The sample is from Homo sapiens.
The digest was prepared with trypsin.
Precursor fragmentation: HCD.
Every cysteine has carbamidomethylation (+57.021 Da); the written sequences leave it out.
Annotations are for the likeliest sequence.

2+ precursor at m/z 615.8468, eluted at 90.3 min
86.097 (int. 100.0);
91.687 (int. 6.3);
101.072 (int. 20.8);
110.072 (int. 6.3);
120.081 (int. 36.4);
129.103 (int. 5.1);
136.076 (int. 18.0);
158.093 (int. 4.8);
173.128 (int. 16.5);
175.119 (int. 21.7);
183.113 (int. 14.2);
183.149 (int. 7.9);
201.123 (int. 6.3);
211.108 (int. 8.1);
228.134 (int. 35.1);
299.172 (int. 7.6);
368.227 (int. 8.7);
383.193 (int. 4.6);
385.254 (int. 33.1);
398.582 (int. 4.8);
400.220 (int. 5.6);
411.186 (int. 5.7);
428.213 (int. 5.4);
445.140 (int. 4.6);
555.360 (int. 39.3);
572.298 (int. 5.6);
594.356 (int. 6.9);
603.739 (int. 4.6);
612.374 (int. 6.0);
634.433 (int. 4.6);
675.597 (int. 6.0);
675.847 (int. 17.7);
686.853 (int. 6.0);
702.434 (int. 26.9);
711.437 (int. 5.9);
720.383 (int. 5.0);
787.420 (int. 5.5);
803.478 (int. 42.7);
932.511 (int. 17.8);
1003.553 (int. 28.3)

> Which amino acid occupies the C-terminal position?
Arginine (R)

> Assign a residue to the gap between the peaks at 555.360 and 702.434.
Spacing 147.074 -> phenylalanine (F), residue mass 147.068.

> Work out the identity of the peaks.
ion	m/z
y1	175.12
y3	385.25
y5	555.36
y6	702.43
y7	803.48
y8	932.51
y9	1003.55
b2	228.13
b3	299.17
b4	428.21
y1-NH3	158.09
y3-NH3	368.23
b2-NH3	211.11
b4-NH3	411.19
a4	400.22
imm(L/I)	86.10
imm(F)	120.08

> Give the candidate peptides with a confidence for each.
LNAETFGIPLR
Probability correct: 99%

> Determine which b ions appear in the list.
b2, b3 and b4.